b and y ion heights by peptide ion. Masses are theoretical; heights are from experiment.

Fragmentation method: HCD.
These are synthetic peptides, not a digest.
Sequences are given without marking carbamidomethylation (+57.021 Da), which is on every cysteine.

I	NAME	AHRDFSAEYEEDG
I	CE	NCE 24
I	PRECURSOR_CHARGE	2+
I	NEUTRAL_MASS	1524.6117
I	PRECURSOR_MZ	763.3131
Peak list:
191.066;18 (y_2)
209.103;12 (b_2)
320.109;21 (y_3)
365.204;3 (b_3)
449.151;10 (y_4)
457.709;30 (b_8++)
480.231;6 (b_4)
539.241;49 (b_9++)
603.762;92 (b_10++)
612.215;12 (y_5)
627.300;14 (b_5)
668.284;90 (b_11++)
714.332;10 (b_6)
725.797;100 (b_12++)
727.795;3 (y_12++)
785.369;23 (b_7)
914.411;70 (b_8)
1077.475;45 (b_9)
1206.517;43 (b_10)
1317.523;7 (y_11)
1335.560;11 (b_11)

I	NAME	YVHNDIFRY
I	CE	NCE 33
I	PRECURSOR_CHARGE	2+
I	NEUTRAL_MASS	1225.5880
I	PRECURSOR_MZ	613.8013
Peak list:
182.081;1 (y_1)
263.139;3 (b_2)
338.182;3 (y_2)
400.198;15 (b_3)
482.735;100 (y_7++)
485.251;5 (y_3)
514.241;1 (b_4)
523.264;2 (b_8++)
532.270;15 (y_8++)
598.335;17 (y_4)
629.268;3 (b_5)
713.362;19 (y_5)
742.352;1 (b_6)
827.405;58 (y_6)
964.464;32 (y_7)
1063.532;2 (y_8)

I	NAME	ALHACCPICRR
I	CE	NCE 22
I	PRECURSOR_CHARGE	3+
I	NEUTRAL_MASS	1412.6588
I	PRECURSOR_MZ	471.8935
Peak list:
185.128;8 (b_2)
322.187;25 (b_3)
393.224;3 (b_4)
511.228;19 (y_7++)
546.747;100 (y_8++)
615.276;100 (y_9++)

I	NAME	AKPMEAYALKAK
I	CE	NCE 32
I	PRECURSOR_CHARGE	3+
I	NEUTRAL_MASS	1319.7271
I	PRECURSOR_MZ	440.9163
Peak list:
147.113;24 (y_1)
200.139;77 (b_2)
218.150;64 (y_2)
230.168;6 (y_4++)
265.687;12 (y_5++)
279.141;3 (b_5++)
297.192;2 (b_3)
314.660;1 (b_6++)
346.245;69 (y_3)
347.218;8 (y_6++)
382.737;3 (y_7++)
428.233;3 (b_4)
447.258;4 (y_8++)
459.329;71 (y_4)
488.252;4 (b_9++)
512.778;17 (y_9++)
530.366;100 (y_5)
552.299;8 (b_10++)
557.275;17 (b_5)
561.305;97 (y_10++)
625.352;1 (y_11++)
628.312;17 (b_6)
693.429;50 (y_6)
764.466;49 (y_7)
791.376;5 (b_7)
862.413;1 (b_8)
893.509;82 (y_8)
975.497;3 (b_9)
1024.550;48 (y_9)

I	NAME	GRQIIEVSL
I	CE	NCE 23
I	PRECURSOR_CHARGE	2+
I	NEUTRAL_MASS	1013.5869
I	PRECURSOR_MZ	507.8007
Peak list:
132.102;17 (y_1)
219.134;78 (y_2)
284.682;1 (b_5++)
318.202;8 (y_3)
349.203;9 (b_6++)
398.737;18 (b_7++)
442.253;21 (b_8++)
447.245;5 (y_4)
455.272;5 (b_4)
560.329;1 (y_5)
568.357;21 (b_5)
697.399;50 (b_6)
796.468;100 (b_7)
883.500;28 (b_8)

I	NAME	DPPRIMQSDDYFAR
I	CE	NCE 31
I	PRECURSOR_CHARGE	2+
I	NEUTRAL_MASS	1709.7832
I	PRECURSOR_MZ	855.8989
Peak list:
175.119;1 (y_1)
556.288;4 (y_4)
671.315;2 (y_5)
701.333;1 (y_11++)
798.385;100 (y_13++)
925.456;2 (b_8)
1040.483;3 (b_9)

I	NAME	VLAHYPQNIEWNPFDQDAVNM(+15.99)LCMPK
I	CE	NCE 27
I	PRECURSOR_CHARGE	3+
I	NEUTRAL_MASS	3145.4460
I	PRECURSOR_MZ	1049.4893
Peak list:
147.113;10 (y_1)
213.160;5 (b_2)
244.166;86 (y_2)
375.206;29 (y_3)
421.256;11 (b_4)
462.240;8 (b_8++)
518.782;11 (b_9++)
535.237;26 (y_4)
583.304;13 (b_10++)
584.319;47 (b_5)
648.321;14 (y_5)
676.343;14 (b_11++)
733.365;21 (b_12++)
781.891;9 (b_13++)
795.356;13 (y_6)
809.430;14 (b_7)
841.373;100 (y_14++)
855.425;5 (b_14++)
898.394;12 (y_15++)
909.399;69 (y_7)
923.473;18 (b_8)
976.968;5 (b_16++)
991.434;6 (y_16++)
1008.468;37 (y_8)
1034.482;7 (b_17++)
1036.557;45 (b_9)
1079.505;30 (y_9)
1165.600;76 (b_10)
1194.532;33 (y_10)
1306.616;7 (b_22++)
1322.590;18 (y_11)
1351.679;31 (b_11)
1437.617;18 (y_12)
1465.722;98 (b_12)
1584.686;8 (y_13)
1681.738;29 (y_14)
1824.870;7 (b_15)